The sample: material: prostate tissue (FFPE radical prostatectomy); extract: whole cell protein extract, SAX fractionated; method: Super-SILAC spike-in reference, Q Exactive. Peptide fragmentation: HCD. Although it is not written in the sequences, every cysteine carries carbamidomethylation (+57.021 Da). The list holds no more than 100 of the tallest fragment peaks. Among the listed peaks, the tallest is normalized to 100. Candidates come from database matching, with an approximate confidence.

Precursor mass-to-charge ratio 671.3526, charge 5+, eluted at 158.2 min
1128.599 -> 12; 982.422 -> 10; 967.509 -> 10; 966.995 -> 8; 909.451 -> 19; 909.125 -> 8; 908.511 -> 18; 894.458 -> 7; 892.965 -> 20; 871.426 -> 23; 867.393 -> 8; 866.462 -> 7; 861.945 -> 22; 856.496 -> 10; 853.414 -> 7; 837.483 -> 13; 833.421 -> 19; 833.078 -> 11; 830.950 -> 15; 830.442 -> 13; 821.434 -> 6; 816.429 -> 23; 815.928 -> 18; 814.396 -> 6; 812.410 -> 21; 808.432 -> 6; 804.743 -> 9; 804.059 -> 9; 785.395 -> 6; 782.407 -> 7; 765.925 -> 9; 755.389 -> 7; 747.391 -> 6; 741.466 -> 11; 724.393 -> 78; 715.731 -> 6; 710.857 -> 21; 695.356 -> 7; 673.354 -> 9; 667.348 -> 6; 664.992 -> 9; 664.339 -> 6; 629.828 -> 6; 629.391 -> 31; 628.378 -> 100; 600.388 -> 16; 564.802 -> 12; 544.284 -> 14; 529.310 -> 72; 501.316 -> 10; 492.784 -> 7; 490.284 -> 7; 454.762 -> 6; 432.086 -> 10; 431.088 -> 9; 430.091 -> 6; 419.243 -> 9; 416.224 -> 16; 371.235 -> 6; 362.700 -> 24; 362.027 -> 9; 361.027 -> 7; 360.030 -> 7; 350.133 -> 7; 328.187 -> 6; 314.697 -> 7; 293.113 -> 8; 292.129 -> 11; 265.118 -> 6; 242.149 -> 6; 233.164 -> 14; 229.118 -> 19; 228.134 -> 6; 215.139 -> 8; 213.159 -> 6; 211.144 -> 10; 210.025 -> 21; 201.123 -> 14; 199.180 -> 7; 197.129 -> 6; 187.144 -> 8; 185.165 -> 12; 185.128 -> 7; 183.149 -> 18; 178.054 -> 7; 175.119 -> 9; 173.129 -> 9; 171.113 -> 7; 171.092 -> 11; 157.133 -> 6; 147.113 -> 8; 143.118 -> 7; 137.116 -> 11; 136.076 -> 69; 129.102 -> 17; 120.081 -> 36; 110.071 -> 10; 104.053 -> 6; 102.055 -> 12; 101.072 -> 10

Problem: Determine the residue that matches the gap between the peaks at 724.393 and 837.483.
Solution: The two peaks differ by 113.090; this matches leucine or isoleucine (L/I), residue mass 113.084.

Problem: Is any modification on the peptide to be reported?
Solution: No, there is none to report.

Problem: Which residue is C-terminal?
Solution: Arginine, R.

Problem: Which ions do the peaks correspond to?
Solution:
mz,ion
175.119,y1 +R
419.243,y3 +IM
490.284,y4 +A
724.393,y6 +PH
362.700,y6^2
837.483,y7 +L
908.511,y8 +A
454.762,y8^2
1128.599,y10 +GY
564.802,y10^2
710.857,y12^2 +YE
815.928,y14^2 +PI
544.284,y14^3
804.059,y22^3
833.078,y23^3 +S
871.426,y24^3 +D
909.125,y25^3 +L
416.224,b4
529.310,b5 +I
628.378,b6 +V
314.697,b6^2
741.466,b7 +L
371.235,b7^2
856.496,b8 +D
755.389,b15^2
812.410,b16^2 +N
861.945,b17^2 +V
909.451,b26^3
501.316,a5
600.388,a6
143.118,internal-GI-28
157.133,internal-AL-28
171.113,internal-GI
173.129,internal-VT-28
183.149,internal-PI-28
185.128,internal-AL
185.165,internal-IV-28
197.129,internal-VP
201.123,internal-VT
211.144,internal-PI
213.159,internal-IV
229.118,internal-LD
265.118,internal-YE-28
292.129,internal-GYA
293.113,internal-YE
328.187,internal-VLD
350.133,internal-YEG
102.055,imm E
104.053,imm M
110.071,imm H
136.076,imm Y
816.429,y14^2+i

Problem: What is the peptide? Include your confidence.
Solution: RTTGIVLDSGDGVTHNVPIYEGYALPHAIMR
Reliability: 0.99
Alternative assignments: -